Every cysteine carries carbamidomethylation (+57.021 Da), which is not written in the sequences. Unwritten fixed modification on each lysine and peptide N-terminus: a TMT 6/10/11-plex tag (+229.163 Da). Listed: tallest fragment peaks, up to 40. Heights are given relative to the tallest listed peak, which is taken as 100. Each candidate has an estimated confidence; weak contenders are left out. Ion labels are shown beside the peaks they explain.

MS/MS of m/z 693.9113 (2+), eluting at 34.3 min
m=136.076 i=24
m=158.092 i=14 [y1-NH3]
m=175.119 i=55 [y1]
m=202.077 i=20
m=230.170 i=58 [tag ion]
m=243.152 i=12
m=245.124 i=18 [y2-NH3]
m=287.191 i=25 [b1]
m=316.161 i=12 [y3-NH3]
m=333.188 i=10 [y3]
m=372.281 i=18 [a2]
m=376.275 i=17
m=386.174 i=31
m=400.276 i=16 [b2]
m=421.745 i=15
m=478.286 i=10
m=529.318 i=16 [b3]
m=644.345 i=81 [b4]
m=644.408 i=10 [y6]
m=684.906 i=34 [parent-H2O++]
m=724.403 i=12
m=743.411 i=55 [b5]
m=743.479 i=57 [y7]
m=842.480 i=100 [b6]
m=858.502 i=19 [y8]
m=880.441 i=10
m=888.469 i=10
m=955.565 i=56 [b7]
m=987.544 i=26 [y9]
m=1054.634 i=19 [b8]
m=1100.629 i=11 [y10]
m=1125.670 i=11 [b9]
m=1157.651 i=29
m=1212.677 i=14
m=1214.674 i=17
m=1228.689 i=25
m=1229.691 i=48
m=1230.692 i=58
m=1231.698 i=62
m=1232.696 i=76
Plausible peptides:
* GIEDVVIVASR, probability 0.99
Elemental formula: C58[13C]4H108N15[15N]O19; Theoretical neutral mass: 1385.8081 Da; Mass error: -0.1 ppm; Matched intensity: 60%; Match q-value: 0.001; Protein: TonB-dependent receptor (EU348_09340, A0A411DM63); Protein positions: 29-39; Order not fixed by the main ion series: none

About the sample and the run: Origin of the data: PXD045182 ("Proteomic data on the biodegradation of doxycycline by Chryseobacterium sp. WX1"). In terms of species, the sample is from Chryseobacterium sp. P567. Sample conditions: strain: WX1; material: cells; time: 24 h; medium: doxycycline degradation medium. The proteins were cleaved with trypsin. MS instrument: Orbitrap Exploris 480 | fragmentation: HCD.